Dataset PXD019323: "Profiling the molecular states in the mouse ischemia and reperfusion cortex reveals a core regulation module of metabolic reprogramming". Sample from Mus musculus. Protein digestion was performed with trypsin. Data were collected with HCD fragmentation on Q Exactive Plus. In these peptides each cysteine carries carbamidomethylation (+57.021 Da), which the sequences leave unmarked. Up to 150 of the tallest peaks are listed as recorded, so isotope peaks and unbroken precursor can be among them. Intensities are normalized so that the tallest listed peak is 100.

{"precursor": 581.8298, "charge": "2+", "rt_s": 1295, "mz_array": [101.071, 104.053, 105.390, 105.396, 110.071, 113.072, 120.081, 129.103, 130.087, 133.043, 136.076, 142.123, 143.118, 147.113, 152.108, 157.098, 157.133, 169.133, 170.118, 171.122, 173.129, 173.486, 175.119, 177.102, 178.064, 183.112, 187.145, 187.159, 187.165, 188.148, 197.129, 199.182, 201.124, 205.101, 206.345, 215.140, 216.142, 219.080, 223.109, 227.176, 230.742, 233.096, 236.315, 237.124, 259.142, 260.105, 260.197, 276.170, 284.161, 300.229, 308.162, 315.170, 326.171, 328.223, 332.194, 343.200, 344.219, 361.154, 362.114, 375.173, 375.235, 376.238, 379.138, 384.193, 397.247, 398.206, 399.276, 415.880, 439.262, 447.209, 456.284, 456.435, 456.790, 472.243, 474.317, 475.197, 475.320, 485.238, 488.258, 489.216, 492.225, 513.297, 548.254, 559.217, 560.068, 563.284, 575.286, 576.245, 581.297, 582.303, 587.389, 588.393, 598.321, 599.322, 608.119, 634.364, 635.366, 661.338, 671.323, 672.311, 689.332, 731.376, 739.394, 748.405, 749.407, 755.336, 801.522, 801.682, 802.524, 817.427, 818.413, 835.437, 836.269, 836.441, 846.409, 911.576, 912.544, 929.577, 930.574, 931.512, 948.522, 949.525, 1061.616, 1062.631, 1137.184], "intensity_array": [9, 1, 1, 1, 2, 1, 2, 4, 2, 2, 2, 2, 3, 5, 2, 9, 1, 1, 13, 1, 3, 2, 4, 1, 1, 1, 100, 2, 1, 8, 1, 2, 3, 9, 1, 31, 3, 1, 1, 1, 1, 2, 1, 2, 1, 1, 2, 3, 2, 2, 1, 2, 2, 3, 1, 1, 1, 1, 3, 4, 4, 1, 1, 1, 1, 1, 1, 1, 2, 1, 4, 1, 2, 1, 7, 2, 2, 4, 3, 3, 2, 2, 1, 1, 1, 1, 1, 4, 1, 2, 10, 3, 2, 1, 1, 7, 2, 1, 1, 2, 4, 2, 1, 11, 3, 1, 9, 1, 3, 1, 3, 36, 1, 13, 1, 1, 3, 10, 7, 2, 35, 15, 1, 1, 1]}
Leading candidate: TLLSNCK[+86.0368]LK
Conf.: highly likely
Formula: C50H91N13O16S; Calculated monoisotopic mass: 1161.6427 Da; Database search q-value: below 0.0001; Protein: Leucine-rich PPR motif-containing protein, mitochondrial (Lrpprc, Q6PB66); Location: 1037-1045; Organism: Mus musculus; Neutral mass: 1161.645 Da; Order taken from the database: T1-L2
Matched peaks: 129.103 is y1-H2O, 130.087 is y1-NH3, 133.043 is immonium C(cam), 147.113 is y1, 173.129 is int LS-CO, 183.112 is int LS-H2O, 187.145 is a2, 188.148 is a2 iso1, 197.129 is b2-H2O, 199.182 is int LL-CO, 201.124 is int LS, 215.140 is b2, 216.142 is b2 iso1, 227.176 is int LL, 260.197 is y2, 300.229 is a3, 328.223 is b3, 362.114 is int SNC, 375.173 is int CK[+86.0368], 397.247 is b4-H2O, 475.197 is int LSNC, 488.258 is int CK[+86.0368]L, 489.216 is int NCK[+86.0368], 576.245 is int SNCK[+86.0368], 634.364 is y4, 635.366 is y4 iso1, 661.338 is a6, 671.323 is b6-H2O, 672.311 is b6-NH3, 689.332 is b6, 731.376 is y5-NH3, 748.405 is y5, 749.407 is y5 iso1, 817.427 is y6-H2O, 818.413 is y6-NH3, 835.437 is y6, 836.441 is y6 iso1, 948.522 is y7, 949.525 is y7 iso1